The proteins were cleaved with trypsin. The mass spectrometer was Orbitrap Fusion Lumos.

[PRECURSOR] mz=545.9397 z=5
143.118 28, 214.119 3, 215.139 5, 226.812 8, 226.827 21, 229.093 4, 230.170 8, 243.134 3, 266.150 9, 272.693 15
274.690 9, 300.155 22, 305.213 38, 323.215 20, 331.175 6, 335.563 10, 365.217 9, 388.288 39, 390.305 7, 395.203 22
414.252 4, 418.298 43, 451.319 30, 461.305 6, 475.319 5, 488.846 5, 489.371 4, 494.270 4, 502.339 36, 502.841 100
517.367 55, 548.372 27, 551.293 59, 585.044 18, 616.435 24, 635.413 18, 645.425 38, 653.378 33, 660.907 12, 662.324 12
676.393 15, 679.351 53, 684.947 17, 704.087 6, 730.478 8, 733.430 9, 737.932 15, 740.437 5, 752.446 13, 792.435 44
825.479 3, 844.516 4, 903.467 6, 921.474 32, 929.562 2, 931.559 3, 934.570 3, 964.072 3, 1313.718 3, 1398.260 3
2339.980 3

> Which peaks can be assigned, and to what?
- y1, 451.319
- y2, 548.372
- y2 2+, 274.690
- y3, 645.425
- y3 2+, 323.215
- y6 2+, 660.907
- y7 3+, 585.044
- y10 3+, 704.087
- b1, 418.298
- b2, 517.367
- b3, 616.435
- b4, 730.478
- b5, 844.516
- a1, 390.305
- a2, 489.371
- int. NEK[TMTpro], 676.393
- cleaved tag, 305.213

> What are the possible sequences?
[TMTpro]-LVVNNEK[TMTpro]NEK[TMTpro]PPK[TMTpro]
Probability: 99%

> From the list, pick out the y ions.
y1, y2, y3, y6, y7 and y10.

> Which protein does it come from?
Integral membrane protein (Bd1071, Q6MP01), residues 229 to 241.

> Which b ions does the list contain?
b1, b2, b3, b4 and b5.